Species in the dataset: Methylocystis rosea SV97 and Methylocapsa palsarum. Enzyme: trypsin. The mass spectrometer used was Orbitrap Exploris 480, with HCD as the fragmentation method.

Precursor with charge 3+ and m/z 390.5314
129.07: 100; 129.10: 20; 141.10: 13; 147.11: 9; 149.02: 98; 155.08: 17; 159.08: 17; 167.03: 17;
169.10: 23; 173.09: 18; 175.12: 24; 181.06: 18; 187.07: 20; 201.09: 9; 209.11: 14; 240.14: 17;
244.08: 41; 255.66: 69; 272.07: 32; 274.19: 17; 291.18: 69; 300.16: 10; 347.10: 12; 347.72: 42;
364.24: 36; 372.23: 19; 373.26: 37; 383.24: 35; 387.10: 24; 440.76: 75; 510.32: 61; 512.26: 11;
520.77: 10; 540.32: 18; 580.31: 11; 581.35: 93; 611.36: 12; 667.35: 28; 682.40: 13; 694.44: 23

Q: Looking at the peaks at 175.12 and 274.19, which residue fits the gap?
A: The spacing comes out at 99.07. That corresponds to valine (V), residue mass 99.07.

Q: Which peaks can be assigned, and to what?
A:
  159.08 int(DA-CO)
  175.12 y1
  187.07 int(DA)
  209.11 int(AH)
  255.66 y4²⁺
  272.07 b2-H2O
  274.19 y2
  291.18 y5²⁺
  300.16 int(DAI)
  347.10 int(C[+57.0215]DA)
  347.72 y6²⁺
  373.26 y3
  383.24 y7²⁺
  387.10 b3-H2O
  440.76 y8²⁺
  510.32 y4
  512.26 y9-NH3²⁺
  520.77 y9²⁺
  581.35 y5
  694.44 y6

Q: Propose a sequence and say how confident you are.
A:
1) EC[+57.0215]DAIAHVVR, 99%

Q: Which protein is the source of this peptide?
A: Ribosome-binding ATPase YchF (ychF, A0A3G8M292, Methylocystis rosea), residues 97 to 106 (other genes whose proteins hold it: 1).

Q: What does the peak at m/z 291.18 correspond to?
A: The identity of the m/z 291.18 peak is y5²⁺: the last 5 residues (AHVVR), charge 2+.

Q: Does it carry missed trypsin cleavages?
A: No site was missed.

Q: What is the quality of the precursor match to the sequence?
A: Expected m/z 390.5292; deviation +5.5 ppm.